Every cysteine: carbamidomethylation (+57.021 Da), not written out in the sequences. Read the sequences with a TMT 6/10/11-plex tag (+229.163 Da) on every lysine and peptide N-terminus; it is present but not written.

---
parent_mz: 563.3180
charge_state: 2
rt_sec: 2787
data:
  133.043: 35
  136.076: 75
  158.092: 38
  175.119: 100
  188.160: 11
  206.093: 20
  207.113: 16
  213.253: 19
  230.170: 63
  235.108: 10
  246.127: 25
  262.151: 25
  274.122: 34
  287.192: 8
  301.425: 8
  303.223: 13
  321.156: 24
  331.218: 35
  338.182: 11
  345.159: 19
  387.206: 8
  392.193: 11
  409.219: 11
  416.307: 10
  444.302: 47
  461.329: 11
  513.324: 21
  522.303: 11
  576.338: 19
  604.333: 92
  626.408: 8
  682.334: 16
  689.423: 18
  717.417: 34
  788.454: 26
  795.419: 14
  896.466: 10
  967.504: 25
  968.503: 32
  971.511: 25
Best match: TICIAYR
Assignment confidence: weak, 45%
Also possible: TICLAYR, very weak, 25%; TLCIAYR, very weak, 25%
The I/L forms fit the peaks equally well.
Observed mass: 1124.621 Da
Identified fragments, taking the likeliest candidate:
- 133.04: C(cam) immonium
- 136.08: Y immonium
- 158.09: y1-NH3
- 175.12: y1
- 207.11: internal AY-CO
- 230.17: whole tag
- 235.11: internal AY
- 246.13: internal IC-CO
- 274.12: internal IC
- 303.22: a1
- 321.16: y2-NH3
- 331.22: b1
- 338.18: y2
- 345.16: internal CIA
- 387.21: internal ICI
- 392.19: y3-NH3
- 409.22: y3
- 416.31: a2
- 444.30: b2
- 522.30: y4
- 576.34: a3
- 604.33: b3
- 682.33: y5
- 689.42: a4
- 717.42: b4
- 788.45: b5
- 795.42: y6

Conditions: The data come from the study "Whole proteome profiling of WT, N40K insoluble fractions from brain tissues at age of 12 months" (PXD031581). Species sampled: Mus musculus. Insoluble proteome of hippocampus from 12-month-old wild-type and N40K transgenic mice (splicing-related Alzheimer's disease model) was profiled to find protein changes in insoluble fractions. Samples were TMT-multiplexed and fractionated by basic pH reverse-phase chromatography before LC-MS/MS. Sample conditions: run type: fraction series; material: hippocampus; time: 12 months of age; extract: RIPA-insoluble fraction (8 M urea, 2% SDS); tmt mix: wild type and N40K transgenic; fraction: 15. Proteolytic enzyme: trypsin. The mass spectrometer used was Q Exactive HF, with HCD as the fragmentation method.